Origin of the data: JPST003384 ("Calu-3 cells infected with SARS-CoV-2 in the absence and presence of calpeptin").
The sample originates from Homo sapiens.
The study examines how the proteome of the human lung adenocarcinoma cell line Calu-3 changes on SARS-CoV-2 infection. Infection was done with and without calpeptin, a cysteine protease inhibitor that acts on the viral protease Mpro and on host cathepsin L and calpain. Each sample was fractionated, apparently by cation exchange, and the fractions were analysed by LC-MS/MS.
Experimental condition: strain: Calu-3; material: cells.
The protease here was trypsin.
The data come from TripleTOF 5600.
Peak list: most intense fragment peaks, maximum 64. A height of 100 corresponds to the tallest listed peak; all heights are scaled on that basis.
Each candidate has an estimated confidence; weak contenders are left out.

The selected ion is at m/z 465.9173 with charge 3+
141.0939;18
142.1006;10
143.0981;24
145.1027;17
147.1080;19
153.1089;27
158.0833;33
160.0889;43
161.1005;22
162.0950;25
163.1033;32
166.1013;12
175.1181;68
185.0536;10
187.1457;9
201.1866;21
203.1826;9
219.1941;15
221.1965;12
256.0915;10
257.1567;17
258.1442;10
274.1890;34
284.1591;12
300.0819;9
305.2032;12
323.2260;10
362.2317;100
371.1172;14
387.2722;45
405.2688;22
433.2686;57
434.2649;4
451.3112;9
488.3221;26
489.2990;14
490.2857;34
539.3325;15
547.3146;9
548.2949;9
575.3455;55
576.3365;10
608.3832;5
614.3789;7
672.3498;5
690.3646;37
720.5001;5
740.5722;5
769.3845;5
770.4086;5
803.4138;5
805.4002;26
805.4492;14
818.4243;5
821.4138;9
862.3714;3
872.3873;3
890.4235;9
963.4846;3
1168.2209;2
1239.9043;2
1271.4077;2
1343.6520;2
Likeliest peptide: (itraq8)-GAGTDDSTLVR (0.99)
Modified residues: an iTRAQ 8-plex tag on the N-terminus
Calculated monoisotopic mass: 1394.7308 Da
Precursor error: -0.5 ppm
Intensity explained: 48%
Bond coverage: 10 of 10
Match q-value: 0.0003
From protein: Annexin A7 (ANXA7, P20073)
Position in protein: 431-441
Fragment assignments:
m/z 175.12: y1
m/z 257.16: y2-NH3
m/z 274.19: y2
m/z 362.23: b1
m/z 387.27: y3
m/z 405.27: a2
m/z 433.27: b2
m/z 488.32: y4
m/z 490.29: b3
m/z 575.35: y5
m/z 690.36: y6
m/z 805.40: y7
m/z 890.42: b7-H2O
m/z 963.48: y9